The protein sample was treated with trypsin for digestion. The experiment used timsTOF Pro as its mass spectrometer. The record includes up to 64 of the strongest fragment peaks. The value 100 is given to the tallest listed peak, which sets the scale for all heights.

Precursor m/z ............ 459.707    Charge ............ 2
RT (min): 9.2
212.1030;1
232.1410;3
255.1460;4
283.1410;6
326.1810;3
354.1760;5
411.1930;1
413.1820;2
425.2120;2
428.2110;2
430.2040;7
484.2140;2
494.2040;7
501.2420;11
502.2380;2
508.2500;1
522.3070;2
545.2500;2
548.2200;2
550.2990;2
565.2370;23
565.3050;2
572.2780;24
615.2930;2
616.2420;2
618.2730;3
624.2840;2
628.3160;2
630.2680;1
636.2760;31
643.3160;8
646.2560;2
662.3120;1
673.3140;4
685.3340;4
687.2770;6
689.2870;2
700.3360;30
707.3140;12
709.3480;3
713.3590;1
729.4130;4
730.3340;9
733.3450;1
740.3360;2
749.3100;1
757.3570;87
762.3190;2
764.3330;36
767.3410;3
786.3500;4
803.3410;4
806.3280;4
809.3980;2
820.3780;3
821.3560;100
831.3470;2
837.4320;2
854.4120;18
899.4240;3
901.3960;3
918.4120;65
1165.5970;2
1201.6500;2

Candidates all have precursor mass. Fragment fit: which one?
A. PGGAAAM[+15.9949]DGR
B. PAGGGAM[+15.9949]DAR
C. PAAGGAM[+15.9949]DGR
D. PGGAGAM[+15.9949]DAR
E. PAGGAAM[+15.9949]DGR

Candidate A.

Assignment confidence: 0.99
Peak identities: 212.1030 is b3 | 232.1410 is y2 | 255.1460 is a4 | 283.1410 is b4 | 326.1810 is a5 | 354.1760 is b5 | 425.2120 is b6 | 430.2040 is y4-CH4SO | 494.2040 is y4 | 501.2420 is y5-CH4SO | 508.2500 is b7-CH4SO | 548.2200 is y5-NH3 | 565.2370 is y5 | 572.2780 is y6-CH4SO | 618.2730 is y6-H2O | 636.2760 is y6 | 643.3160 is y7-CH4SO | 687.2770 is b8 | 700.3360 is y8-CH4SO | 707.3140 is y7 | 757.3570 is y9-CH4SO | 764.3330 is y8 | 803.3410 is y9-H2O | 821.3560 is y9 | 918.4120 is precursor